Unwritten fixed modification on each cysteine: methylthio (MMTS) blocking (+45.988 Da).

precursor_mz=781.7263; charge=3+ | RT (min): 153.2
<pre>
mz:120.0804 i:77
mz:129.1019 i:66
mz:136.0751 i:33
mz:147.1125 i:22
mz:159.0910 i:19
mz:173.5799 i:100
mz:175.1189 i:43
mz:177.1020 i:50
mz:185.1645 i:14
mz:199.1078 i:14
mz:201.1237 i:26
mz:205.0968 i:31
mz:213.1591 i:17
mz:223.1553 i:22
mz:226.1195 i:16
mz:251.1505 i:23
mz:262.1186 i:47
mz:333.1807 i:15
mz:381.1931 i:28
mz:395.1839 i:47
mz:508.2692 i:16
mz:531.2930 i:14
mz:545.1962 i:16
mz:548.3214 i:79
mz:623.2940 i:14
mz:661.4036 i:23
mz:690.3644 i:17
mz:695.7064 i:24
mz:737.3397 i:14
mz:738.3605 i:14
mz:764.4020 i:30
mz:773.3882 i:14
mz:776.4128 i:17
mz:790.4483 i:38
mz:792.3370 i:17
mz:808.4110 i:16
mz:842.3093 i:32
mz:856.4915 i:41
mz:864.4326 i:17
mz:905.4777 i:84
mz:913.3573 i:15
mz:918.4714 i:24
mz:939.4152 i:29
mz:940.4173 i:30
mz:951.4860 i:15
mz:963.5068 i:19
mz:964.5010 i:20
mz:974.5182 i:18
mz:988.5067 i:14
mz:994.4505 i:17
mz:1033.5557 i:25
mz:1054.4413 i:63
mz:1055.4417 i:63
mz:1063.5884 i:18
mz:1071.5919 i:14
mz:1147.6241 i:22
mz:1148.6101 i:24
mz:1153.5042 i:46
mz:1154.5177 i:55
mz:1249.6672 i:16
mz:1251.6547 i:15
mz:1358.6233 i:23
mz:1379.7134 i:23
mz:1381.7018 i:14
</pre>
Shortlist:
- WAHLDIAGVMTN[Deamidated]KDEIPYLR (prob. 55%)
- WAHLDIAGVMTNKDEIPYLR as its M+1 isotope (prob. 30%)
Deamidation and a 13C precursor both add about 1 Da.
Protein: Cytosol aminopeptidase (Lap3, Q9CPY7) | Residues: 477-496
Identified fragments, assuming the first: [(175.1189, "y1"), (548.3214, "y4"), (661.4036, "y5"), (790.4483, "y6"), (905.4777, "y7"), (1033.5557, "y8"), (1148.6101, "y9"), (1249.6672, "y10"), (918.4714, "y16^2"), (395.1839, "b3"), (508.2692, "b4"), (623.2940, "b5"), (864.4326, "b8"), (963.5068, "b9"), (531.2930, "y4-17"), (136.0751, "imm. Y"), (159.0910, "imm. W")]

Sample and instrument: This sample is of Mus musculus origin. Sample details: material: lacrimal gland; strain: NOR/LtJ (NOD-derived); health: Sjögren's disease model (dry eye); time: 38 weeks of age; extract: urea lysate, S-Trap tryptic digest. Digestion was done with trypsin. Mass spectrometer Orbitrap Fusion ETD, fragmentation HCD.